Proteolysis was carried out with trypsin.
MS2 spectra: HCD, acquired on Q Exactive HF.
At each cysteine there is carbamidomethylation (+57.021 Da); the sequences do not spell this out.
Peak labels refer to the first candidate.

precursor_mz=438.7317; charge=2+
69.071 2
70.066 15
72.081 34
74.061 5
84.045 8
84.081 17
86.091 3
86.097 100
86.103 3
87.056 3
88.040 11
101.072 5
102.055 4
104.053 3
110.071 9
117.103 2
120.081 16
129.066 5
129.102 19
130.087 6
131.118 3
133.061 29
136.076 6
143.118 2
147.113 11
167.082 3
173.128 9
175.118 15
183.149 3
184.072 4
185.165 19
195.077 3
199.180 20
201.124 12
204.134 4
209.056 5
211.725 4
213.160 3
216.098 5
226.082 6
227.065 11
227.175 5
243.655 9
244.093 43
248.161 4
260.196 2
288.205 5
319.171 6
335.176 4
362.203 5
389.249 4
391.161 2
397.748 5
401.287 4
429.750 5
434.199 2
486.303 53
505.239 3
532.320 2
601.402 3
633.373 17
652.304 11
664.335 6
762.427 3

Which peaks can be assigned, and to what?
Imm-L/I at 86.097, y4 at 486.303, b2 at 244.093, y5 at 633.373, Imm-F at 120.081, Imm-P at 70.066, y1 at 175.118, b2-NH3 at 227.065, a1 at 88.040, y4++ at 243.655, Imm-Q-NH3 at 84.045, b2-H2O at 226.082, Imm-Q at 101.072, a2 at 216.098, Imm-T at 74.061, y3 at 389.249, b3 at 391.161

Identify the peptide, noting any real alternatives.
* DQFPLTR (0.95)

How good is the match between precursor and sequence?
The m/z should be 438.7323 in theory, so the error is -1.4 ppm.

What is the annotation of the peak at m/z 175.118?
m/z 175.118 = y1; the last residue (R), charge 1+.